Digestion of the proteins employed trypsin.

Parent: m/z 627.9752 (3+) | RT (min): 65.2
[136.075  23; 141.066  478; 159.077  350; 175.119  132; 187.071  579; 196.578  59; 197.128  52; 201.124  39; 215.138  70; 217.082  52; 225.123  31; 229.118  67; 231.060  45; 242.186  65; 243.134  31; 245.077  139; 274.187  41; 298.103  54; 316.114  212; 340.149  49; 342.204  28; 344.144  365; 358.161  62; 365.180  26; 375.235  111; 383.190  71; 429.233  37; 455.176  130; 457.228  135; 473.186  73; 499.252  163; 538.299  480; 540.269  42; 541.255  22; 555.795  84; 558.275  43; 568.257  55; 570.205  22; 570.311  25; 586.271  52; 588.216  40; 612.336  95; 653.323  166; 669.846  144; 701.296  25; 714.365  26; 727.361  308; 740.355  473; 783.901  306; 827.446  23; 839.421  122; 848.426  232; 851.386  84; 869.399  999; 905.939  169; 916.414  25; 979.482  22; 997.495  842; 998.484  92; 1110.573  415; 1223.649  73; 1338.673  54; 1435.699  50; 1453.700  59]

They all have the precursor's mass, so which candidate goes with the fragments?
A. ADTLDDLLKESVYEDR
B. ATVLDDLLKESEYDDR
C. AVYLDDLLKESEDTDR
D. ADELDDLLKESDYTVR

Final answer: D, ADELDDLLKESDYTVR.

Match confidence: confident
Explained peaks: 136.075 immonium Y, 159.077 a2, 175.119 y1, 187.071 b2, 201.124 internal TV, 215.138 internal EL-CO, 217.082 internal ES, 225.123 internal EL-H2O, 229.118 internal LD, 231.060 internal DD, 242.186 internal LK, 243.134 internal EL, 245.077 internal DE, 274.187 y2, 298.103 b3-H2O, 316.114 b3, 340.149 internal DEL-H2O, 342.204 internal DLL, 344.144 internal LDD, 358.161 internal DEL, 375.235 y3, 457.228 internal LDDL, 473.186 internal DELD, 499.252 y8^2, 538.299 y4, 555.795 y9^2, 612.336 y10^2, 653.323 y5, 669.846 y11^2, 727.361 y12^2, 740.355 y6, 783.901 y13^2, 839.421 y14-H2O^2, 848.426 y14^2, 851.386 y7-H2O, 869.399 y7, 905.939 y15^2, 979.482 y8-H2O, 997.495 y8, 1110.573 y9, 1223.649 y10, 1338.673 y11, 1435.699 y12-H2O, 1453.700 y12